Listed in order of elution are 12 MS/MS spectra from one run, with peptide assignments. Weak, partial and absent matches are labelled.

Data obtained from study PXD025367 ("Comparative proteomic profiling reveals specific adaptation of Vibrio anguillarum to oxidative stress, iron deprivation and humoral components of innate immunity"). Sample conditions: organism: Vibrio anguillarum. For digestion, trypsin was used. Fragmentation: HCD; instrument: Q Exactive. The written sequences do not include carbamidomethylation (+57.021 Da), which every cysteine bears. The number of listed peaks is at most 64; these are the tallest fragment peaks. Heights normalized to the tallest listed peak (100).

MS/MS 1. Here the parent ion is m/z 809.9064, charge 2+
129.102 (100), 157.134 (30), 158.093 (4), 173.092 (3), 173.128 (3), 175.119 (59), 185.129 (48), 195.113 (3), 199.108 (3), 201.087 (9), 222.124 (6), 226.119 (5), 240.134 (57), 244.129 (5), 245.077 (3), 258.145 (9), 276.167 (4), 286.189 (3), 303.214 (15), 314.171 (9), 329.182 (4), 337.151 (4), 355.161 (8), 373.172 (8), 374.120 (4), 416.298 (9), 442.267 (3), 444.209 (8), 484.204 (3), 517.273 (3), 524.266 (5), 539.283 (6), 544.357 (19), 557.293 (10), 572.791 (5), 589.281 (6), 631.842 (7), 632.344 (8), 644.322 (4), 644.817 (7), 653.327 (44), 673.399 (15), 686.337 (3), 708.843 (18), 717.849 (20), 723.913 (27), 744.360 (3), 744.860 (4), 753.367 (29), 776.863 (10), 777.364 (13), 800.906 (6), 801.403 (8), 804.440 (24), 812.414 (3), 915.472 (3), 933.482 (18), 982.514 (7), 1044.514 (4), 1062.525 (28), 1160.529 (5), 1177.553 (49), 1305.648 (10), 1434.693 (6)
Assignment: LAEKDEEMEQIKR (prob. 0.45); IAEKDEEMEQIKR (prob. 0.45)
Mass alone cannot separate the I and L versions.
Annotation, assuming the first: y1 at 175.119, int(EK-H2O) at 240.134, y9 at 1177.553, b2 at 185.129, y10++ at 653.327, a2 at 157.134, y12++ at 753.367, y8 at 1062.525, y6 at 804.440, y11++ at 717.849, y4 at 544.357, y7 at 933.482, y11-H2O++ at 708.843, y2 at 303.214, y5 at 673.399, b5 at 557.293, y10 at 1305.648, int(EK) at 258.145, b3 at 314.171, y3 at 416.298, int(AE) at 201.087, int(EKD-H2O) at 355.161, parent-NH3++ at 801.403, int(EKD) at 373.172, int(AEKD) at 444.209, y10-NH3++ at 644.817, parent-H2O++ at 800.906, y11 at 1434.693, b5-H2O at 539.283, y9++ at 589.281, int(KD) at 244.129, y9-NH3 at 1160.529, int(AEK) at 329.182, y12-NH3++ at 744.860, int(DEE) at 374.120, y8-H2O at 1044.514, y10-H2O++ at 644.322, y1-NH3 at 158.093, y12-H2O++ at 744.360, int(AE-CO) at 173.092, int(DE) at 245.077, y2-NH3 at 286.189, b6 at 686.337, y7-H2O at 915.472, b4 at 442.267

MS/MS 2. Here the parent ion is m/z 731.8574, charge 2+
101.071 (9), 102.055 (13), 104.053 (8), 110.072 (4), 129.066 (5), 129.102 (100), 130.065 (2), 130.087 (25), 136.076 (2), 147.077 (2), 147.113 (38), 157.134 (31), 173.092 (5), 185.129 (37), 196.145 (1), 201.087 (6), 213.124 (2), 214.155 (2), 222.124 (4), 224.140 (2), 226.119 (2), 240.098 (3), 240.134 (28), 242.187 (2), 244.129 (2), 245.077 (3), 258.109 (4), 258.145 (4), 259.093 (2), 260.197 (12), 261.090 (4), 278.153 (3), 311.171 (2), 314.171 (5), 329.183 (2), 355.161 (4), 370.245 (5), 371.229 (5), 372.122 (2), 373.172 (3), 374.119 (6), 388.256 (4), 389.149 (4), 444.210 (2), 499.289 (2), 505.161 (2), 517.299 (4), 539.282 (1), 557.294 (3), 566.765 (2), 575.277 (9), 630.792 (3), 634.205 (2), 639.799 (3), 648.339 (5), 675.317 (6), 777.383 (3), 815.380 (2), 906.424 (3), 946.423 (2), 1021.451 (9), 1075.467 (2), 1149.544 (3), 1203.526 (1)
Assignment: LAEKDEEMEQIK (prob. 0.50); IAEKDEEMEQIK (prob. 0.50)
Mass alone cannot separate the I and L versions.
Annotation, assuming the first: y1-H2O at 129.102, y1 at 147.113, b2 at 185.129, a2 at 157.134, int(EK-H2O) at 240.134, y1-NH3 at 130.087, Imm-E at 102.055, y2 at 260.197, Imm-Q at 101.071, y8 at 1021.451, y9++ at 575.277, Imm-M at 104.053, int(AE) at 201.087, y11++ at 675.317, int(DEE) at 374.119, y3-NH3 at 371.229, y5 at 648.339, y3-H2O at 370.245, int(AE-CO) at 173.092, b3 at 314.171, int(EM) at 261.090, y4 at 517.299, int(EK) at 258.145, int(MEQ) at 389.149, y3 at 388.256, int(EQ) at 258.109, int(EKD-H2O) at 355.161, int(EQ-H2O) at 240.098, int(DE) at 245.077, y7 at 906.424, y10++ at 639.799, int(EKD) at 373.172, y10-H2O++ at 630.792, y9 at 1149.544, b5 at 557.294, y6 at 777.383, y2-H2O at 242.187, b8 at 946.423, y9-NH3++ at 566.765, y4-H2O at 499.289, b7 at 815.380, int(AEK) at 329.183, int(KD) at 244.129, int(AEKD) at 444.210, b9 at 1075.467, int(DEEM) at 505.161, int(AEK-H2O) at 311.171, int(EE) at 259.093, b10 at 1203.526, b5-H2O at 539.282

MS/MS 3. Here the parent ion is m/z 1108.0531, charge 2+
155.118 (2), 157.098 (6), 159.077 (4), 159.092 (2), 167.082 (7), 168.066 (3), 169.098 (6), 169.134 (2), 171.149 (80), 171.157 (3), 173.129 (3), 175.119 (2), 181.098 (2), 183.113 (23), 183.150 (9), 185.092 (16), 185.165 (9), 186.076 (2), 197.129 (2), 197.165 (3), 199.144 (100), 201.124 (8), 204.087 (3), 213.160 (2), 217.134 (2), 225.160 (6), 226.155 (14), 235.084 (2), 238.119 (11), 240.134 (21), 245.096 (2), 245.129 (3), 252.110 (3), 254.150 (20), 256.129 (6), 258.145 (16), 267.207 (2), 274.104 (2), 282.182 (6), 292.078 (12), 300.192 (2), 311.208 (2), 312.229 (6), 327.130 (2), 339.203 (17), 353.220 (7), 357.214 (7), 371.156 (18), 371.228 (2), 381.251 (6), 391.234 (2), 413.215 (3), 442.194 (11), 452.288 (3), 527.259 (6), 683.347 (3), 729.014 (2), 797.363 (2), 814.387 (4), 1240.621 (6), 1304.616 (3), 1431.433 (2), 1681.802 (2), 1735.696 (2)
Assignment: VVISAPSADAPM[Oxidation]FVMGVNHEK (prob. 0.90)
Modified residues: oxidation on M12
Bond coverage: 7 of 20
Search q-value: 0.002
Annotation: b2 at 199.144, a2 at 171.149, int(IS-H2O) at 183.113, int(PSAD) at 371.156, y2-H2O at 258.145, int(PS) at 185.092, int(SAP-H2O) at 238.119, int(PSADA) at 442.194, int(VI-CO) at 185.165, int(IS) at 201.124, int(PS-H2O) at 167.082, b3 at 312.229, b4-H2O at 381.251, int(AP) at 169.098, int(GV) at 157.098, y4 at 527.259, int(SAP) at 256.129, int(VIS-H2O) at 282.182, y11-CH4SO at 1240.621, int(SA) at 159.077, y7 at 814.387, b5-H2O at 452.288, y6 at 683.347, int(NH) at 252.110, y3 at 413.215, int(IS-CO) at 173.129, y11 at 1304.616, y16-CH4SO at 1681.802, y7-NH3 at 797.363, int(VISA) at 371.228, int(VI) at 213.160, int(VIS) at 300.192, int(SAD) at 274.104, int(PM[Oxidation]) at 245.096

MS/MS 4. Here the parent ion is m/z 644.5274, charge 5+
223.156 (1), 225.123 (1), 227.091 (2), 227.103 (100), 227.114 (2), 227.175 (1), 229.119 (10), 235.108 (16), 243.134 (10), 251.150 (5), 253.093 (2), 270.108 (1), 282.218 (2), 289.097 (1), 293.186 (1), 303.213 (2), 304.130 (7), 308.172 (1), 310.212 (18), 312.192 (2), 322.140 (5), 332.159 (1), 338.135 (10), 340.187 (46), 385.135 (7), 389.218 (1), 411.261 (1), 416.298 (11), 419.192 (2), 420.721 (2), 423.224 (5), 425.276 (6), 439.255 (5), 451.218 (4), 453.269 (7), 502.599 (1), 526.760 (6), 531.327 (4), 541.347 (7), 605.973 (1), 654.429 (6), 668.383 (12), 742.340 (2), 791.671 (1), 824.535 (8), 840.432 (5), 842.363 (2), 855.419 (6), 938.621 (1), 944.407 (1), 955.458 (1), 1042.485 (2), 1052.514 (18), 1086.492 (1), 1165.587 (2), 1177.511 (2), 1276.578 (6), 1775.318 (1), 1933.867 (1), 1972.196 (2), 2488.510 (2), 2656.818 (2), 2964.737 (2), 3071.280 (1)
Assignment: YASICQM[Oxidation]HGIVPIVEPEILPDGDHDLKR (prob. 0.90)
Modified residues: oxidation on M7
Bond coverage: 12 of 27
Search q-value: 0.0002
Annotation: int(PEI) at 340.187, int(IVP) at 310.212, y9 at 1052.514, b2 at 235.108, y5 at 668.383, y3 at 416.298, int(PDGD) at 385.135, b3-H2O at 304.130, int(PEIL) at 453.269, y9++ at 526.760, b11 at 1276.578, int(PIVE) at 439.255, y7 at 840.432, b3 at 322.140, y4 at 531.327, b10 at 1177.511, y10 at 1165.587, y7++ at 420.721, y2 at 303.213, int(HGI) at 308.172, y8 at 955.458, int(PDG) at 270.108

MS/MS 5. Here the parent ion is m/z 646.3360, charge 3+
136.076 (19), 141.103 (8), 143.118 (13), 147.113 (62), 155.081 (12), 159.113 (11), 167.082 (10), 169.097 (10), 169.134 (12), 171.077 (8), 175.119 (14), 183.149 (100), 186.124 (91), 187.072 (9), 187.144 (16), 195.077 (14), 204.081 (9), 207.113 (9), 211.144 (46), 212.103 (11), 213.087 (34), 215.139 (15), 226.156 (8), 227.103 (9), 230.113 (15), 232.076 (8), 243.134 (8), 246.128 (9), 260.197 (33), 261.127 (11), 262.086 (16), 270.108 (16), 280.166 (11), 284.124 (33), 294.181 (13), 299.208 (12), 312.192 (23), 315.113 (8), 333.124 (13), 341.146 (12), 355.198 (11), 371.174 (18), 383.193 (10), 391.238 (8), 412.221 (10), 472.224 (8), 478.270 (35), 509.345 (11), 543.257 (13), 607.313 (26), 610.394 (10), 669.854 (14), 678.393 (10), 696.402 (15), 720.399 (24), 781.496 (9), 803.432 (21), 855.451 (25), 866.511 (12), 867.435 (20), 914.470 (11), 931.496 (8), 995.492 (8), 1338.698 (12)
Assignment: IGKPITCATQM[Oxidation]LESMIK (prob. 0.99)
Modified residues: oxidation on M11
Bond coverage: 11 of 16
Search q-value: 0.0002
Annotation: y1 at 147.113, y4 at 478.270, y2 at 260.197, y5 at 607.313, y6 at 720.399, int(PIT) at 312.192, y7-CH4SO at 803.432, y7 at 867.435, int(PIT-H2O) at 294.181, int(TCA) at 333.124, a2 at 143.118, int(PITCA) at 543.257, b3 at 299.208, b5 at 509.345, b6 at 610.394, int(PITC) at 472.224, y8 at 995.492, int(TCA-H2O) at 315.113, y3 at 391.238, b3-H2O++ at 141.103, y8-CH4SO at 931.496

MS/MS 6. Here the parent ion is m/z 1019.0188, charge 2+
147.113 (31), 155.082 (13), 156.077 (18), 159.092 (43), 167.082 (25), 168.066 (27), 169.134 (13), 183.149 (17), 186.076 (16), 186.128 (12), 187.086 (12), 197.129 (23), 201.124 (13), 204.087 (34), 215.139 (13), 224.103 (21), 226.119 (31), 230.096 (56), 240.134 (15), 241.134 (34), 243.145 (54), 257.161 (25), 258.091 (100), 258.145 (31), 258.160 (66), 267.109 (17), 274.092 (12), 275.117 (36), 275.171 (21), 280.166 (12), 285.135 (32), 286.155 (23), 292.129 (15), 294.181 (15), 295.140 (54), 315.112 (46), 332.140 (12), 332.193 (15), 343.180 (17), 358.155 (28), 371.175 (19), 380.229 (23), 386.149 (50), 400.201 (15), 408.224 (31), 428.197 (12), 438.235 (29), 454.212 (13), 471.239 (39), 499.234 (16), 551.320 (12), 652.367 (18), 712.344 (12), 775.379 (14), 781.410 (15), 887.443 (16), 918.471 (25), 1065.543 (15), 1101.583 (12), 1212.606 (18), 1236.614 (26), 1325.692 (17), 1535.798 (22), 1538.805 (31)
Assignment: AGPCIGGVIFFHETLYQK (prob. 0.99)
Modified residues: only the fixed ones
Bond coverage: 13 of 17
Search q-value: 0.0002
Annotation: b4 at 386.149, int(GPC) at 315.112, a5 at 471.239, y1 at 147.113, y2-NH3 at 258.145, b3 at 226.119, y13 at 1538.805, y3 at 438.235, a4 at 358.155, y2-H2O at 257.161, y7 at 918.471, y2 at 275.171, int(PCI) at 371.175, y5 at 652.367, y9 at 1212.606, y10 at 1325.692, b5 at 499.234, y6 at 781.410, y8 at 1065.543, int(GPCI) at 428.197, y4 at 551.320, b8 at 712.344

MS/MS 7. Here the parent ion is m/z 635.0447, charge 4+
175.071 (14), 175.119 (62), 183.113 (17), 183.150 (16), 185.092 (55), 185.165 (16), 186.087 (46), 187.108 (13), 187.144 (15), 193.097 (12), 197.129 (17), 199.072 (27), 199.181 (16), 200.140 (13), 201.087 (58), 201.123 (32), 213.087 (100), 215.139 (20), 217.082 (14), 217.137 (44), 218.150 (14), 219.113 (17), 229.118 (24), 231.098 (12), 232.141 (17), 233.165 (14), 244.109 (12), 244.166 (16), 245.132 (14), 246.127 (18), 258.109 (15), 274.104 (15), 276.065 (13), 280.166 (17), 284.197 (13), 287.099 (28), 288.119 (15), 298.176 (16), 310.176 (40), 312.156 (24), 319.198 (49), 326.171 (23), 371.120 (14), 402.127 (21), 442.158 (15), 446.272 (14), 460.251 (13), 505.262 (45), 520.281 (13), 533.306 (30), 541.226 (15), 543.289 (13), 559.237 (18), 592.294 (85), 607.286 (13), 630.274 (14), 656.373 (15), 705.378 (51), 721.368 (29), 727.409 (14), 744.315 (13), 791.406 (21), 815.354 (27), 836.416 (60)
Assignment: AEGSDVANAVLDGNDCIMLSGETAK (prob. 0.99)
Modified residues: only the fixed ones
Bond coverage: 12 of 24
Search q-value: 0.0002
Annotation: y6 at 592.294, y8 at 836.416, b2 at 201.087, y7 at 705.378, y3 at 319.198, y5 at 505.262, y2-NH3 at 201.123, int(DGN) at 287.099, b9 at 815.354, int(DGND) at 402.127, b6 at 559.237, int(EGS) at 274.104, b5-H2O at 442.158, b6-H2O at 541.226, b3 at 258.109, int(GET) at 288.119, b7 at 630.274, y2 at 218.150, y2-H2O at 200.140, int(AVL) at 284.197, b8 at 744.315

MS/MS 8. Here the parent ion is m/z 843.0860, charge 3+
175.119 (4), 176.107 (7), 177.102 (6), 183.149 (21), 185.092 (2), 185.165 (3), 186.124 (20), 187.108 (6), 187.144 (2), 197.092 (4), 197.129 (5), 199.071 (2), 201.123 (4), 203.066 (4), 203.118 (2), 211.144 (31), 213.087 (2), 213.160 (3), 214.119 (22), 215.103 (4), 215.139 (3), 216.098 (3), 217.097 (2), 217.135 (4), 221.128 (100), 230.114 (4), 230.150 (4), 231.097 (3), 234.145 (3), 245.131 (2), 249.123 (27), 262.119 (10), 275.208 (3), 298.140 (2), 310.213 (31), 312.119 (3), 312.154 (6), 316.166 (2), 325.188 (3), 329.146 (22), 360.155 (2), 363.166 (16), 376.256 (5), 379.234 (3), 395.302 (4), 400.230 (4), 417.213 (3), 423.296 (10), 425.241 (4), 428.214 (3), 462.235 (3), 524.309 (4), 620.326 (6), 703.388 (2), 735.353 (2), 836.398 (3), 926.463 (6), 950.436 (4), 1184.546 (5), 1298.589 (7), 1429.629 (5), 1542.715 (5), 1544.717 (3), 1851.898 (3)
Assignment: TFNVDVPLVLMNSFNTDEDTKK (prob. 0.99)
Modified residues: none
Bond coverage: 14 of 21
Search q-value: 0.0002
Annotation: a2 at 221.128, int(VPL) at 310.213, b2 at 249.123, int(NVD) at 329.146, b3 at 363.166, int(PLVL) at 423.296, y11 at 1298.589, int(DVP) at 312.154, y16++ at 926.463, y5 at 620.326, y3 at 376.256, y10 at 1184.546, y12 at 1429.629, y13 at 1542.715, int(DVPL) at 425.241, y8 at 950.436, b4 at 462.235, int(NVDV) at 428.214, y7 at 836.398, y2 at 275.208, y6 at 735.353

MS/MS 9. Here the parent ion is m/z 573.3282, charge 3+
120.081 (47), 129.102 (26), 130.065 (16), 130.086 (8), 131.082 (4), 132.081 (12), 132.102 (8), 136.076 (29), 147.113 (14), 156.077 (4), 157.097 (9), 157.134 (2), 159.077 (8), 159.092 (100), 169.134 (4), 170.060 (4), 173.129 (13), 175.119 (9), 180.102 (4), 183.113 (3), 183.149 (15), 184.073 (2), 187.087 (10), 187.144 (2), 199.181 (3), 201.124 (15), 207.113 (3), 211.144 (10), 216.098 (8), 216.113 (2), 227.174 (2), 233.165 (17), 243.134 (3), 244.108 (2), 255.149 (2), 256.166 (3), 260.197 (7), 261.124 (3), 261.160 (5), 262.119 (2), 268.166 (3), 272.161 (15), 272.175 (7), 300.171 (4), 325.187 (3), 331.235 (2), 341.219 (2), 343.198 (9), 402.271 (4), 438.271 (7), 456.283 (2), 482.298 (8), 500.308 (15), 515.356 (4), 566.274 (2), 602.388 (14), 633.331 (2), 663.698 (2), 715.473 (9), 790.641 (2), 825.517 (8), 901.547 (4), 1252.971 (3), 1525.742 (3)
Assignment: IFNTNNLWISLAAIK (prob. 0.99)
Modified residues: none
Bond coverage: 9 of 14
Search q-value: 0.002
Annotation: Imm-W at 159.092, Imm-F at 120.081, y1-H2O at 129.102, a2 at 233.165, int(SLA) at 272.161, int(IS) at 201.124, y1 at 147.113, y6 at 602.388, int(IS-CO) at 173.129, y7 at 715.473, int(SLAA) at 343.198, int(NT) at 216.098, y1-NH3 at 130.086, int(LW-CO) at 272.175, y2 at 260.197, b2 at 261.160, y5 at 515.356, y8 at 901.547, y4 at 402.271, int(LW) at 300.171, int(IS-H2O) at 183.113, int(LAA) at 256.166, int(FN) at 262.119, y3 at 331.235

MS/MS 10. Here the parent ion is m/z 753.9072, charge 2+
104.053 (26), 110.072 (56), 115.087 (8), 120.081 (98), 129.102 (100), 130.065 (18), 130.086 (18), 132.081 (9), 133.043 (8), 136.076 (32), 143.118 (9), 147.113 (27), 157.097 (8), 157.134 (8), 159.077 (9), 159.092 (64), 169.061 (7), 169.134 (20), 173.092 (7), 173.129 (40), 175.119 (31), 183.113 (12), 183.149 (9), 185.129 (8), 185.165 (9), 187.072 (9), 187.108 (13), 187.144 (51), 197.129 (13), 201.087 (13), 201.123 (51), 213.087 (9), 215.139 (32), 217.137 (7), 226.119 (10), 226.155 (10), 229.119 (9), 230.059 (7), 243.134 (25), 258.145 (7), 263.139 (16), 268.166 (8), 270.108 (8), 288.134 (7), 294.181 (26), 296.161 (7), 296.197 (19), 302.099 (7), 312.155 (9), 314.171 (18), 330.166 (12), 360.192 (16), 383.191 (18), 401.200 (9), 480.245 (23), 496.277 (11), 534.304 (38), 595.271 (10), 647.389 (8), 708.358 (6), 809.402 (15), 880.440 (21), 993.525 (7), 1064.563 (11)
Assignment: LSIEALATLDGEFK (prob. 0.99)
Modified residues: none
Bond coverage: 10 of 13
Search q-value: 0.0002
Annotation: y1-H2O at 129.102, Imm-F at 120.081, b2 at 201.123, a2 at 173.129, y1 at 147.113, y2 at 294.181, y4 at 480.245, y8 at 880.440, b3-H2O at 296.197, y1-NH3 at 130.086, int(IEA) at 314.171, y7 at 809.402, b2-H2O at 183.113, int(SIE) at 330.166, y10 at 1064.563, b5-H2O at 496.277, y5 at 595.271, int(SIE-H2O) at 312.155, int(DGE) at 302.099, y9 at 993.525, int(IEA-H2O) at 296.161, y6 at 708.358

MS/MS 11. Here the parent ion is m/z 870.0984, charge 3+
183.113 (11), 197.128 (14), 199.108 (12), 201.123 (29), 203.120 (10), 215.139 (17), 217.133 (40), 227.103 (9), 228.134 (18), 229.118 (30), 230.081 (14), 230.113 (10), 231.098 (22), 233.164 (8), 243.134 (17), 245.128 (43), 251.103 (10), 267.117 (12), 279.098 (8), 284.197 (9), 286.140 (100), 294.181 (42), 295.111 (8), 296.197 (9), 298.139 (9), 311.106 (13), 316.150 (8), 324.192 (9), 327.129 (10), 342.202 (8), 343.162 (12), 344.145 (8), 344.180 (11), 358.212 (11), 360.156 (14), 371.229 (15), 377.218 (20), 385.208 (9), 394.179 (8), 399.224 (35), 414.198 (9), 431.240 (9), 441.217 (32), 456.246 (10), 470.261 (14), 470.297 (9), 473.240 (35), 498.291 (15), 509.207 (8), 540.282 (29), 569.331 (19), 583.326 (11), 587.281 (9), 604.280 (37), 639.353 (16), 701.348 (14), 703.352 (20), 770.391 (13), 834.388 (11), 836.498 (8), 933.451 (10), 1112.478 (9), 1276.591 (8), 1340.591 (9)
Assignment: GVEIVAINDPFIDLDYMVYM[Oxidation]FK (prob. 0.99)
Modified residues: oxidation on M20
Bond coverage: 11 of 21
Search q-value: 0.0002
Annotation: b3 at 286.140, y2 at 294.181, y4 at 604.280, b4 at 399.224, int(DPFI) at 473.240, y3 at 441.217, y4-CH4SO at 540.282, y5 at 703.352, y3-CH4SO at 377.218, b6 at 569.331, y5-CH4SO at 639.353, b5 at 498.291, a4 at 371.229, int(PFIDLD) at 701.348, int(DPF) at 360.156, y6-CH4SO at 770.391, int(IND) at 343.162, int(PFI) at 358.212, y6 at 834.388, int(NDP) at 327.129, y7-CH4SO at 933.451, int(AIND) at 414.198, int(IVA) at 284.197, int(VEI-H2O) at 324.192, y8 at 1112.478, y10 at 1340.591, a5 at 470.297, int(YMV) at 394.179, y10-CH4SO at 1276.591, int(DYMV) at 509.207, int(VEI) at 342.202, int(DLD) at 344.145

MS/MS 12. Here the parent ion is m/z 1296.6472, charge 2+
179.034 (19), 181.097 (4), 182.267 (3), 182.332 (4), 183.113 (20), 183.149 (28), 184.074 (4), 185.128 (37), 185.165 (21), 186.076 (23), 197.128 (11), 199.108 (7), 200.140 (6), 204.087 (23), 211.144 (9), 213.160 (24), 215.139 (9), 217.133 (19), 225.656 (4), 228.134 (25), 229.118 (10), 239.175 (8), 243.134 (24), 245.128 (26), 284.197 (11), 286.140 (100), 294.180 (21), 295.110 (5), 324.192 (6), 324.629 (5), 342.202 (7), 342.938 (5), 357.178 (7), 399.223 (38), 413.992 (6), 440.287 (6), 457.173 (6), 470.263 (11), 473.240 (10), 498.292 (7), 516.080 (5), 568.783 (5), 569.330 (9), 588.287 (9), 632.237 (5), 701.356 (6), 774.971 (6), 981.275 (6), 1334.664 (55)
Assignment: GVEIVAINDPFIDLDYMVYMFK (prob. 0.90)
Modified residues: none
Bond coverage: 6 of 21
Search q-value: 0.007
Annotation: b3 at 286.140, b4 at 399.223, y2 at 294.180, int(IVA) at 284.197, int(DPFI) at 473.240, b6 at 569.330, y4 at 588.287, b5 at 498.292, int(VEI) at 342.202, int(VEI-H2O) at 324.192